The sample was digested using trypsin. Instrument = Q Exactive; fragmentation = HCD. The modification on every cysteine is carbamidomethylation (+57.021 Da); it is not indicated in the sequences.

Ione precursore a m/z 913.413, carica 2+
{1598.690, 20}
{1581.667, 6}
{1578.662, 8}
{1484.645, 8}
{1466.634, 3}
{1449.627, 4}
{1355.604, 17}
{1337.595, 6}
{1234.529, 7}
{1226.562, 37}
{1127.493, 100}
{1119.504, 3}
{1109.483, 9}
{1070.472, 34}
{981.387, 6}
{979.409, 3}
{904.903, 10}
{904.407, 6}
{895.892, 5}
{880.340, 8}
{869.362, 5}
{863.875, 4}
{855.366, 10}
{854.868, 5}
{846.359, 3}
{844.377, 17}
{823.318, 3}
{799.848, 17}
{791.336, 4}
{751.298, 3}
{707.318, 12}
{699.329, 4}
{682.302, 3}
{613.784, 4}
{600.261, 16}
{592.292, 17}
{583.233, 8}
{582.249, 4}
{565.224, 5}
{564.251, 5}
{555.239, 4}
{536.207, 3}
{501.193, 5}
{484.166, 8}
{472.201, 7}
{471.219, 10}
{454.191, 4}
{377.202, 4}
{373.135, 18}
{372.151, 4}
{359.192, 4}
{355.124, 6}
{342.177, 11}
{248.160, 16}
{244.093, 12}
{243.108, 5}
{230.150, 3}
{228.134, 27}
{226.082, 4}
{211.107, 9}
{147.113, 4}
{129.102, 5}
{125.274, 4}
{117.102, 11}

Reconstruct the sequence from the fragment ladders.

The 2+ precursor at m/z 913.413 corresponds to a neutral mass of 1824.811 Da.

y ladder as read from the C-terminus, with water plus a proton (19.018) as the base:
y1 147.113: +128.095 = K
y2 248.160: +101.047 = T
y3 377.202: +129.042 = E
y5 592.292: +215.090 = a gap that could be N + T, or Q + S
y6 707.318: +115.026 = D
y7 844.377: +137.059 = H
y9 1070.472: +226.095 = a gap that could be E + P
y10 1127.493: +57.021 = G
y11 1226.562: +99.069 = V
y12 1355.604: +129.042 = E
y13 1484.645: +129.041 = E
y14 1598.690: +114.045 = N
MH+ - last y ion: 227.13 = a gap that could be A + R, or L/I + N, or Q + V

With a proton (1.007) as the starting point, the b ladder from the N-terminus reads:
b2 228.134: +227.127 = a gap that could be A + R, or L/I + N, or Q + V
b3 342.177: +114.043 = N
b4 471.219: +129.042 = E
b5 600.261: +129.042 = E
b6 699.329: +99.068 = V
b? 1119.504: +420.175 = an unread stretch
b? 1234.529: +115.025 = D
b? 1449.627: +215.098 = a gap that could be N + T, or Q + S
b? 1578.662: +129.035 = E
From the last b ion to the whole peptide (MH+ - H2O): 229.15 = a gap that could be K + T

Combined: [gap 227.127]NEEVG[gap 226.095]HD[gap 215.098]ETK. These steps give only the mass of each gap.

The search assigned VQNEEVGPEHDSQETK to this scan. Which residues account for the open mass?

227.127: VQ, 227.127 by calculation
226.095: PE, 226.095 by calculation
215.098: SQ, 215.091 by calculation
Total: 1824.813 Da calculated, 1824.811 Da from the precursor.

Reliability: 99%
Peak labels:
y1-H2O	129.102
y1	147.113
b2-NH3	211.107
NE-H2O internal	226.082
b2	228.134
y2-H2O	230.150
QN internal	243.108
NE internal	244.093
y2	248.160
b3	342.177
NEE-H2O internal	355.124
y3-H2O	359.192
QNE internal	372.151
NEE internal	373.135
y3	377.202
b4-NH3	454.191
b4	471.219
NEEV internal	472.201
QNEE internal	501.193
y10-H2O++	555.239
y10++	564.251
b5-H2O	582.249
b5-NH3	583.233
y5	592.292
b5	600.261
y11++	613.784
b6-NH3	682.302
b6	699.329
y6	707.318
y14-NH3++	791.336
y14++	799.848
y7	844.377
y15-H2O++	854.868
y15-NH3++	855.366
y15++	863.875
prec-H2O++	904.407
prec-NH3++	904.903
y9	1070.472
y10-H2O	1109.483
b10	1119.504
y10	1127.493
y11	1226.562
b11	1234.529
y12-H2O	1337.595
y12	1355.604
b13	1449.627
y13-H2O	1466.634
y13	1484.645
b14	1578.662
y14-NH3	1581.667
y14	1598.690